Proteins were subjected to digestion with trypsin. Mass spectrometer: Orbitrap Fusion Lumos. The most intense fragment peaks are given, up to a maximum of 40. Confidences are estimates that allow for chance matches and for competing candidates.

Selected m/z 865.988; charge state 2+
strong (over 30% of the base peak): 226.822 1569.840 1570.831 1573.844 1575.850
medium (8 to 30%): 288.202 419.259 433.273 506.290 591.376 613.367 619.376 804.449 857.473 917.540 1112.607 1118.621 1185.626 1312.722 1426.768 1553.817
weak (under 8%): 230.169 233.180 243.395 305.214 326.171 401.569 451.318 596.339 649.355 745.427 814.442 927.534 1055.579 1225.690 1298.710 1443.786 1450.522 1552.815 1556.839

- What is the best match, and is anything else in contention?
  (+304.21)-NSIGQLSNPVQ(+0.98)IR
Confidence in the match: high
Could also be: n/a

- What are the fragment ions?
  288.202 [y2] | 305.214 [tag ion] | 326.171 [int(PVQ(+0.98))] | 419.259 [b1] | 506.290 [b2] | 591.376 [a3] | 596.339 [y5-NH3] | 613.367 [y5] | 619.376 [b3] | 804.449 [b5] | 814.442 [y7] | 857.473 [prec-NH3++] | 917.540 [b6] | 927.534 [y8] | 1055.579 [y9] | 1112.607 [y10] | 1118.621 [b8] | 1225.690 [y11] | 1312.722 [y12] | 1426.768 [b11-NH3] | 1443.786 [b11] | 1556.839 [b12]

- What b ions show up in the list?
  b1, b2, b3, b5, b6, b8, b11 and b12.